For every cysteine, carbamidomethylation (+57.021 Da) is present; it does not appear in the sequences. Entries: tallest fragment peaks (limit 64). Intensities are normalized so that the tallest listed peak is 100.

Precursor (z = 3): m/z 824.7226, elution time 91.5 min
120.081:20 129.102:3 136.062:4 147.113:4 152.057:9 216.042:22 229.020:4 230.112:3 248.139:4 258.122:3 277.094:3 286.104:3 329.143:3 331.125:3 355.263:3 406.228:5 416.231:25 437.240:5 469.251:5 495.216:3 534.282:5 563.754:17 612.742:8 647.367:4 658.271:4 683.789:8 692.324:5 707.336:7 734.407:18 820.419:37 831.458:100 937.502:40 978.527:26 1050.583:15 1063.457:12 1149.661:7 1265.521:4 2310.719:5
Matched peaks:
147.11	y1 +K
406.23	y4 +STA
534.28	y5 +Q
647.37	y6 +L
734.41	y7 +S
831.46	y8 +P
416.23	y8^2
978.53	y9 +F
707.34	b7
820.42	b8 +I
1063.46	b9 +Y[+79.9663]
1265.52	b11 +SD
129.10	y1-H2O
230.11	TQ internal
437.24	PPEI internal
120.08	F immonium
216.04	Y(ph) immonium
Possible identities: {"TPQGPPEIY[+79.9663]SDTQFPSLQSTAK": "moderate", "TPQGPPEIYS[+79.9663]DTQFPSLQSTAK": "very low"}
Taxon: Homo sapiens
Neutral mass: 2471.146 Da

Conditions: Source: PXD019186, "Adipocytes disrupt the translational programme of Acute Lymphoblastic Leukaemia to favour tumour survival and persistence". The sample is from Homo sapiens. Conditions of this sample: strain: Nalm-6; material: leukaemia cells isolated from co-culture; health: acute lymphoblastic leukaemia; medium: RPMI 1640 with 10% FBS; extract: phosphopeptides (TiO2 enrichment). Enzyme: trypsin. Instrument = Q Exactive.